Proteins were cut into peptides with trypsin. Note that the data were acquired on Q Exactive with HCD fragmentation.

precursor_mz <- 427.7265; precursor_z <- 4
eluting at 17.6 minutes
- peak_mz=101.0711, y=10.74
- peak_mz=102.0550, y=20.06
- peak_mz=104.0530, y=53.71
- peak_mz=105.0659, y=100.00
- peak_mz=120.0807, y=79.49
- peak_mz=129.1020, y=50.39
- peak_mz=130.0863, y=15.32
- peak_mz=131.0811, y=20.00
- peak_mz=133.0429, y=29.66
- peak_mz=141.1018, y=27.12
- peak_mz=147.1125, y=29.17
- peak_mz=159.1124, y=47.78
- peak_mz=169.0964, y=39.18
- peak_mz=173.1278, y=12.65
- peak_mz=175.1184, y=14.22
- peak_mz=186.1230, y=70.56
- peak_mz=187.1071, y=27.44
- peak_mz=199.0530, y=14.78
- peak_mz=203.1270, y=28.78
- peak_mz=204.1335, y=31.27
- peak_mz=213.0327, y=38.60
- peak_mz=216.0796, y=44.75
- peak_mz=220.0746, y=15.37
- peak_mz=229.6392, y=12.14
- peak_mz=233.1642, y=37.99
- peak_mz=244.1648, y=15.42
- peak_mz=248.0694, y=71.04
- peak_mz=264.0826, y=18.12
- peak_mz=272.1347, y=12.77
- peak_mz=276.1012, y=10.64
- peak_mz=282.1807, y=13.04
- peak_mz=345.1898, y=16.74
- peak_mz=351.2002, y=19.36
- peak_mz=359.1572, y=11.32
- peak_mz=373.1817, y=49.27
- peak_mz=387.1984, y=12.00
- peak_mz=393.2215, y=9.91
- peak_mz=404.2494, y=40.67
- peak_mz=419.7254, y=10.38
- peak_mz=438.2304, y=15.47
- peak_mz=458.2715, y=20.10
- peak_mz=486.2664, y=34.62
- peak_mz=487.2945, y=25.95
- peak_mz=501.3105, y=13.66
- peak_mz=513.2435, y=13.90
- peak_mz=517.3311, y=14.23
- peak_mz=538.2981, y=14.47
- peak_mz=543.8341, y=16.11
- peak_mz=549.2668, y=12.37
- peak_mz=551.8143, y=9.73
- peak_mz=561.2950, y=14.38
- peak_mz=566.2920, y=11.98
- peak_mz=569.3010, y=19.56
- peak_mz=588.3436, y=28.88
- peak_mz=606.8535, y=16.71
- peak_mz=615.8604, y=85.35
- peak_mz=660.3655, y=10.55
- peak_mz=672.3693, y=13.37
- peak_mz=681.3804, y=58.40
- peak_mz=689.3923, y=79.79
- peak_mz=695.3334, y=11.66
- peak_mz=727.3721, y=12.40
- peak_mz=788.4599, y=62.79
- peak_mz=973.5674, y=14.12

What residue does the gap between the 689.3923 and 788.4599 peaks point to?
The separation is 99.0676, consistent with valine (V) at residue mass 99.0684.

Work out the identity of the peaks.
147.1125  y1
244.1648  y2
501.3105  y4
588.3436  y5
689.3923  y6
788.4599  y7
973.5674  y8
487.2945  y8++
543.8341  y9++
615.8604  y11++
681.3804  y12++
187.1071  b2
129.1020  y1-H2O
130.0863  y1-NH3
672.3693  y6-NH3
606.8535  y11-H2O++
169.0964  b2-H2O
159.1124  a2
276.1012  int. MGS
345.1898  int. STR
104.0530  imm. M
133.0429  imm. C(cam)

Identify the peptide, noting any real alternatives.
VSC[Carbamidomethyl]MGSLK[Carbamidomethyl]VTSTRPK
Confidence: 90%

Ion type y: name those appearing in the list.
y1, y2, y4, y5, y6, y7, y8, y9, y11 and y12.

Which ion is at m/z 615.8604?
That peak, m/z 615.8604, is y11++: the last 11 residues (GSLKVTSTRPK), charge 2+.

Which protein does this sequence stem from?
Complement C3 (LOC106595495, A0A1S3QRL5), residues 559 to 573 (shared; other genes: 3).

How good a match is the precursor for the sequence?
The m/z should be 427.7275 in theory, so the error is -2.3 ppm.